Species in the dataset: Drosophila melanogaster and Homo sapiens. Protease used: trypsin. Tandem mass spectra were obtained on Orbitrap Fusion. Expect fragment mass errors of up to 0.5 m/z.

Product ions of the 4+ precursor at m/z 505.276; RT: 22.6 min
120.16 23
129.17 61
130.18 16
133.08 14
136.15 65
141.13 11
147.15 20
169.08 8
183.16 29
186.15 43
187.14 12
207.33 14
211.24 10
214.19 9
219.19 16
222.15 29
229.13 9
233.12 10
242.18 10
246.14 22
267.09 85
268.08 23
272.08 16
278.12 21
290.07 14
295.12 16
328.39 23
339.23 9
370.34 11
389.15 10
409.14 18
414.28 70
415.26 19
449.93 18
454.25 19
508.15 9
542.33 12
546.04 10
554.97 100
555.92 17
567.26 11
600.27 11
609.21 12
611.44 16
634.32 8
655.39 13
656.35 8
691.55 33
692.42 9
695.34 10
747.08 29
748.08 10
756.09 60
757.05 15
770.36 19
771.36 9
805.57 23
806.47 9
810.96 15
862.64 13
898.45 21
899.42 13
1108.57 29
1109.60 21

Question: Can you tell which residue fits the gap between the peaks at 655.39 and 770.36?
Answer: Delta = 114.97; match: aspartate (D) (residue mass 115.03).

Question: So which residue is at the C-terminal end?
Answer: That is lysine (K).

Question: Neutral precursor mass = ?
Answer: 2017.075 Da, where the mass equals 4 times (m/z − 1.00728).

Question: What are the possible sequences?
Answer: MYNVEC[Carbamidomethyl]IPIKDIKPGLK
Estimated probability: 99%

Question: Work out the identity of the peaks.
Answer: y1 (147.15) | y4 (414.28) | y5 (542.33) | y6 (655.39) | y7 (770.36) | y8 (898.45) | y8²⁺ (449.93) | y10 (1108.57) | y10²⁺ (554.97) | y11²⁺ (611.44) | y12²⁺ (691.55) | y13²⁺ (756.09) | y14²⁺ (805.57) | y15²⁺ (862.64) | b2 (295.12) | b3 (409.14) | b4 (508.15) | a2 (267.09) | a5 (609.21) | imm Y (136.15) | y4 13C (415.26) | y7 13C (771.36) | y8 13C (899.42) | y10 13C (1109.60)

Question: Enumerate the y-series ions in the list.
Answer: y1, y4, y5, y6, y7, y8, y10, y11, y12, y13, y14 and y15.